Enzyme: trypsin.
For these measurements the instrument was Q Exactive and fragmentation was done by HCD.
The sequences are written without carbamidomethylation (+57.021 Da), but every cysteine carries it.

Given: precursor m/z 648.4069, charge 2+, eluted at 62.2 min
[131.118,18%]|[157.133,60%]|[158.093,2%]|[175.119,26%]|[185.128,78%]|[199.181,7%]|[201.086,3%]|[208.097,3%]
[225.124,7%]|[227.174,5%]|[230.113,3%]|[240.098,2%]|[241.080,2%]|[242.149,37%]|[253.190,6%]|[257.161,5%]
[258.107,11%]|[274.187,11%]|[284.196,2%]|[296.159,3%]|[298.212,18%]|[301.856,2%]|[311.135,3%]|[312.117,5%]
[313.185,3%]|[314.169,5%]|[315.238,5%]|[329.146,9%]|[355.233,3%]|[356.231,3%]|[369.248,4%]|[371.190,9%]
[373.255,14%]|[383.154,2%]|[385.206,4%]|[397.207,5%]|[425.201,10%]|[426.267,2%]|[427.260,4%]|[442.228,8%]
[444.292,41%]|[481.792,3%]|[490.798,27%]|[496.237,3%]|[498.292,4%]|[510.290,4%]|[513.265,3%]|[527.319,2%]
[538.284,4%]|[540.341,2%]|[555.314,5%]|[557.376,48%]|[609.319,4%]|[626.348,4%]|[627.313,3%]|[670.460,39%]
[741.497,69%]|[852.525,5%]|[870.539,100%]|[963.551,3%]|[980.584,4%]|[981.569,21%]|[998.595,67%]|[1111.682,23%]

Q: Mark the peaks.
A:
m/z 157.133: a2
m/z 158.093: y1-NH3
m/z 175.119: y1
m/z 185.128: b2
m/z 199.181: int LL-CO
m/z 201.086: int EA
m/z 227.174: int LL
m/z 230.113: int QE-CO
m/z 240.098: int QE-H2O
m/z 242.149: int LQ
m/z 257.161: y2-NH3
m/z 258.107: int QE
m/z 274.187: y2
m/z 284.196: int LAV
m/z 296.159: int EAL-H2O
m/z 298.212: b3
m/z 311.135: int QEA-H2O
m/z 314.169: int EAL
m/z 329.146: int QEA
m/z 355.233: int LLQ
m/z 356.231: y3-NH3
m/z 369.248: int ALLA
m/z 371.190: int LQE
m/z 373.255: y3
m/z 426.267: b4
m/z 442.228: int LQEA
m/z 444.292: y4
m/z 490.798: y9-H2O++
m/z 527.319: a5
m/z 538.284: b5-NH3
m/z 555.314: b5
m/z 557.376: y5
m/z 609.319: b6-NH3
m/z 626.348: b6
m/z 670.460: y6
m/z 741.497: y7
m/z 852.525: b8
m/z 870.539: y8
m/z 980.584: y9-H2O
m/z 981.569: y9-NH3
m/z 998.595: y9
m/z 1111.682: y10

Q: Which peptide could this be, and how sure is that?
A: ALLQEALLAVVR, probability 0.99

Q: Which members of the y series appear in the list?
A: y1, y2, y3, y4, y5, y6, y7, y8, y9 and y10.

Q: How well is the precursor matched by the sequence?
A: The m/z calculates to 648.4059, so the error is +1.5 ppm.